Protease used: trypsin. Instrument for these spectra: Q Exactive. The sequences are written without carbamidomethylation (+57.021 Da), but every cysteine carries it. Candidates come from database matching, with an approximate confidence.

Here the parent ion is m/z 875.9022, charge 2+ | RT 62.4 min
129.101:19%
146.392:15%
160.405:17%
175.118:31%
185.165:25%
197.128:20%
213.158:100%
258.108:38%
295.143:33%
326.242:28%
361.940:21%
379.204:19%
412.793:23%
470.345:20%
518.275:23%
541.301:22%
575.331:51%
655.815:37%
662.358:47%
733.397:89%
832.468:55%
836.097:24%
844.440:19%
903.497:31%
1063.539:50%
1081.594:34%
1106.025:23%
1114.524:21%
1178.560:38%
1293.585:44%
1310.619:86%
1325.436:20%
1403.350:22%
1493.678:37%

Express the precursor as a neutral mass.
Neutral mass = 2 × (m/z − 1.00728) = 1749.790 Da.

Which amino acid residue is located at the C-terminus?
Arginine (R)

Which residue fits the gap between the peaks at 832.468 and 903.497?
gap=71.029; residue=alanine (A); residue mass=71.037

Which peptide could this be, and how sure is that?
QESLDDCAVASPVFGR (99%)

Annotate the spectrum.
175.118: y1
197.128: internal PV
258.108: b2
379.204: y3
575.331: y5
662.358: y6
733.397: y7
832.468: y8
903.497: y9
1063.539: y10
1178.560: y11
1293.585: y12
1493.678: y14

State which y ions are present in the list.
y1, y3, y5, y6, y7, y8, y9, y10, y11, y12 and y14.

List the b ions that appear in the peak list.
b2.

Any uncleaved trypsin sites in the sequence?
The peptide contains none.